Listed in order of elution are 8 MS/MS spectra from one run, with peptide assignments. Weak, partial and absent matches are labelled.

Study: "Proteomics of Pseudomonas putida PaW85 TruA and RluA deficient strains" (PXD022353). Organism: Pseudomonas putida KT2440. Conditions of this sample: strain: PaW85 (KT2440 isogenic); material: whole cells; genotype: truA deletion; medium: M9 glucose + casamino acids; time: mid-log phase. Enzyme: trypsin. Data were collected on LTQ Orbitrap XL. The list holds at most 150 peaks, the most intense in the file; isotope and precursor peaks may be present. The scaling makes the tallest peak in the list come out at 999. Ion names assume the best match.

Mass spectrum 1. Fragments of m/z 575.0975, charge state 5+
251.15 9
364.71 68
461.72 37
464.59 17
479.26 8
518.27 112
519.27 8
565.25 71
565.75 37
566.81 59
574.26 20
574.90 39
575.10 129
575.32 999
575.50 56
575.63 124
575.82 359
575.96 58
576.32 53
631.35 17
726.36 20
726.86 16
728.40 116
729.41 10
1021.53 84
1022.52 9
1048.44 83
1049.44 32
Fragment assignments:
y6 518.27
y7 631.35
y8 728.40
y8++ 364.71
y16++ 726.36
b2 251.15
b4 479.26
parent^5 574.90
y6 iso1 519.27
parent^5 iso1 575.10
y16++ iso1 726.86
y8 iso1 729.41
Sequence: HLDLPHDKVNIHGGAC(+57.02)ALGHPIGASGAR with an M+1 precursor (0.60); else anything else (0.40)

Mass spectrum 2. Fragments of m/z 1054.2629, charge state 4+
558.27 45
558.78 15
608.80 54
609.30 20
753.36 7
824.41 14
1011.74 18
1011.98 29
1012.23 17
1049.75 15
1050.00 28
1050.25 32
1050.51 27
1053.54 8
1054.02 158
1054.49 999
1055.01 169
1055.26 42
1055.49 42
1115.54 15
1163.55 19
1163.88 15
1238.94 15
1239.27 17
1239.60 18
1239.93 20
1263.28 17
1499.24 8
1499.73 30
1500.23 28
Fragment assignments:
y7 824.41
y10 1115.54
y10++ 558.27
y11++ 608.80
y34+++ 1238.94
b29++ 1499.24
parent-NH3++++ 1049.75
parent++++ 1054.02
y10++ iso1 558.78
y11++ iso1 609.30
parent-NH3++++ iso1 1050.00
parent-NH3++++ iso2 1050.25
parent-NH3++++ iso3 1050.51
y34+++ iso1 1239.27
y34+++ iso2 1239.60
y34+++ iso3 1239.93
b29++ iso1 1499.73
b29++ iso2 1500.23
Sequence: VAAGEAGGITQHIGAYHVETDRGMVTFLDTPGHAAFTQMR with an M+1 precursor (0.60); else anything else (0.40)

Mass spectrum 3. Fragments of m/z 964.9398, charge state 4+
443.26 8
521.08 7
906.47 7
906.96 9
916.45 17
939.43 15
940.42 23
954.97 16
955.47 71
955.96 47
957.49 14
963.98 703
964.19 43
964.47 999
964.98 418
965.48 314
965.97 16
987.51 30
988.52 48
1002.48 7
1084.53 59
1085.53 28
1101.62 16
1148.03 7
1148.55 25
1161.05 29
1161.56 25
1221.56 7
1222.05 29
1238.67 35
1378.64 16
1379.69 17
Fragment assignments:
y7 916.45
y9 1084.53
y20++ 1148.03
y21++ 1221.56
Sequence: SKPEDQGAGDQGLMFGYASNETEVLM(+15.99)PAPIC(+57.02)FSHR with an M+1 precursor (0.50); else anything else (0.50)

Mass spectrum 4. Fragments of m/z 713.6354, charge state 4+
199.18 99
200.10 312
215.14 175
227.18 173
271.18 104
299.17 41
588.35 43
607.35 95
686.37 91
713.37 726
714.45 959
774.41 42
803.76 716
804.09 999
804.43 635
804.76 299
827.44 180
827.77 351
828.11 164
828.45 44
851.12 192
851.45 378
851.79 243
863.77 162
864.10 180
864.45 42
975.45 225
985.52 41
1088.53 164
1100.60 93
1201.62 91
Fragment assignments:
y5 588.35
y7 774.41
y17++ 985.52
y22+++ 803.76
y23+++ 827.44
y24+++ 851.12
b3 200.10
b4 299.17
a4 271.18
internal-LL-CO 199.18
internal-LL 227.18
y22+++ iso1 804.09
y22+++ iso2 804.43
y22+++ iso3 804.76
y23+++ iso1 827.77
y23+++ iso2 828.11
y23+++ iso3 828.45
y24+++ iso1 851.45
y24+++ iso2 851.79
Sequence: AGAVAAPTAGLHFDEALLEKIADKGVER with an M+2 precursor (0.90)
PTMs: none; Bond coverage: 7 of 27

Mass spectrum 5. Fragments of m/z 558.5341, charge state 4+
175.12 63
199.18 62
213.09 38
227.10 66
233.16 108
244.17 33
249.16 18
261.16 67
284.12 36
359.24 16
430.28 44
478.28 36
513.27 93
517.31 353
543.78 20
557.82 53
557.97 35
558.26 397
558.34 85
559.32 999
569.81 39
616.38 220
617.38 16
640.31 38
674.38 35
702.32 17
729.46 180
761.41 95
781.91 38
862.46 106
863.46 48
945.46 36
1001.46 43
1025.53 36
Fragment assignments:
y2 244.17
y7 674.38
y8 761.41
y9 862.46
y10 1025.53
y10++ 513.27
y11++ 569.81
y9 iso1 863.46
Sequence: EMGAEEALFILYTSGSTGKPK with an M+2 precursor (0.90)
PTMs: none; Bond coverage: 6 of 20

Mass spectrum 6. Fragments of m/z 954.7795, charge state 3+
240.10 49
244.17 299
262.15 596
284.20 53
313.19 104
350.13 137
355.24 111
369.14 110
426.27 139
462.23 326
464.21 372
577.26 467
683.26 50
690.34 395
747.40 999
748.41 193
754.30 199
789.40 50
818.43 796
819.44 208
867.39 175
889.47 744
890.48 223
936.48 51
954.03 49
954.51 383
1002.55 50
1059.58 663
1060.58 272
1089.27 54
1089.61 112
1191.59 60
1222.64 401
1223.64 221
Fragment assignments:
y2 262.15
y4 464.21
y7 747.40
y8 818.43
y9 889.47
y10 1002.55
y11 1059.58
y12 1222.64
b3 350.13
b6 683.26
b7 754.30
b8 867.39
internal-GLL 284.20
internal-GLAA 313.19
internal-AGLL 355.24
internal-QYGL 462.23
y7 iso1 748.41
y8 iso1 819.44
y9 iso1 890.48
y11 iso1 1060.58
y12 iso1 1223.64
Sequence: YADFDAAIDEANNTQYGLAAGLLSDSR with an M+1 precursor (0.85); else anything else (0.15)
PTMs: none; Bond coverage: 12 of 26

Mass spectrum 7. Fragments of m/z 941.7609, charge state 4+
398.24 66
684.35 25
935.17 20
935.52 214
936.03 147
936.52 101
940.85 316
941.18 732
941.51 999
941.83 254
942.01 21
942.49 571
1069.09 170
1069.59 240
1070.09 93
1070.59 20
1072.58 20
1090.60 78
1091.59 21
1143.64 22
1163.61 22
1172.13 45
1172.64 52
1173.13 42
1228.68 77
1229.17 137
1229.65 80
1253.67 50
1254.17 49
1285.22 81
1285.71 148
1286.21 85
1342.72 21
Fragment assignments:
y11 1090.60
y18++ 935.52
y22++ 1143.64
y23++ 1172.13
y24++ 1253.67
b12 1072.58
y13-NH3 1285.71
y23-NH3++ 1163.61
y18++ iso1 936.03
y18++ iso2 936.52
y11 iso1 1091.59
y23++ iso1 1172.64
y23++ iso2 1173.13
y24++ iso1 1254.17
Sequence: VFTVGGAQAVAALAYGTESVPQVDKIVGPGNIYVATAK with an M+2 precursor (0.60); else anything else (0.40)

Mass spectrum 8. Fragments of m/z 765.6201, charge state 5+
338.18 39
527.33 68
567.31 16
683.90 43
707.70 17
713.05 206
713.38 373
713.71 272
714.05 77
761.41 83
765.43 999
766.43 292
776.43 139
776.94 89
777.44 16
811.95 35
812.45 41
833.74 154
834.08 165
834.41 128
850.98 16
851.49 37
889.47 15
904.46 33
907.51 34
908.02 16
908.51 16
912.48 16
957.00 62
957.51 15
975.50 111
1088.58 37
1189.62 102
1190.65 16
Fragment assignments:
y5 527.33
y13++ 683.90
y15++ 776.43
y16++ 811.95
b3 338.18
b15++ 850.98
b16++ 907.51
y16++ iso1 812.45
b15++ iso1 851.49
Sequence: SLHPIILFIDEAHTLIGSGGQAGQNDAANLLKPALAR with an M+2 precursor (0.60); else anything else (0.40)